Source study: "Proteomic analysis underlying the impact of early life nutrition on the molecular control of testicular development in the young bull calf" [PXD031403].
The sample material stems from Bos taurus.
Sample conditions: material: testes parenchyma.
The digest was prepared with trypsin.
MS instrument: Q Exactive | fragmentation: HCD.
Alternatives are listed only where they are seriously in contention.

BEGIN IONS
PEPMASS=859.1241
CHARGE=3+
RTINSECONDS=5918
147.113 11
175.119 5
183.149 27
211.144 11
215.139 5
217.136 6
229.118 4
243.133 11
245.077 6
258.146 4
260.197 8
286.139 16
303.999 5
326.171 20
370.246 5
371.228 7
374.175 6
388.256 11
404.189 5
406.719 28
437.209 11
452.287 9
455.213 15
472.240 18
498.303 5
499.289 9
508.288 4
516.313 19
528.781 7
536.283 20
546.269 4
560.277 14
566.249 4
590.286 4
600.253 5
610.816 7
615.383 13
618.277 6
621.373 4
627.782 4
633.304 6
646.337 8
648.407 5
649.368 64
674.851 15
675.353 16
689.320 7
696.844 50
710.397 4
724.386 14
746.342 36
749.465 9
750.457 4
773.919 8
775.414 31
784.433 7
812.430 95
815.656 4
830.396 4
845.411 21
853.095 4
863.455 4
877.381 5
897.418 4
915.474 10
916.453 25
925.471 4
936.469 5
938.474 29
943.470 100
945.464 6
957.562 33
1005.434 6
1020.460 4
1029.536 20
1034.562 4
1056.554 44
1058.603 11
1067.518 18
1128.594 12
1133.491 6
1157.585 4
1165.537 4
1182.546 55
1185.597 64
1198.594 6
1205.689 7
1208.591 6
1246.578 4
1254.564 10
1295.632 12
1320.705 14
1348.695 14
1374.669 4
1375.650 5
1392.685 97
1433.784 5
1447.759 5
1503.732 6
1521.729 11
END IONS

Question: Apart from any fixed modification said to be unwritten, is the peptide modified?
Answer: Nope.

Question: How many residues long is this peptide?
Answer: 26 residues long.

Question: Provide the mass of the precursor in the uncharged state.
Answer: Applying (m/z − 1.00728) × 3 yields 2574.350 Da.

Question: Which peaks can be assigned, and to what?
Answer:
175.119 y(1)
183.149 a(2)
211.144 b(2)
404.189 y(3)
452.287 b(4)
560.277 y(5)
648.407 b(6)
689.320 y(6)
746.342 y(7)
845.411 y(8)
916.453 y(9)
1029.536 y(10)
1034.562 b(10)
1128.594 y(11)
1320.705 a(14)
1348.695 b(14)
1447.759 b(15)

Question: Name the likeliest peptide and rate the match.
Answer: LPQLPVTPGMEGAGVVIAVGEGVNDR, firm, 99%
Apparently also in the isolation window: HGLEVIYMIEPIDEYC[Carbamidomethyl]VQQLK [z=3] - y(1) 147.113, y(2) 260.197, y(3) 388.256, y(4) 516.313, b(5) 536.283, y(5) 615.383, b(6) 649.368, y(6) 775.414, b(7) 812.430, y(7) 938.474, b(8) 943.470, b(9) 1056.554, y(8) 1067.518, y(9) 1182.546, b(10) 1185.597, y(10) 1295.632, y(11) 1392.685, y(12) 1521.729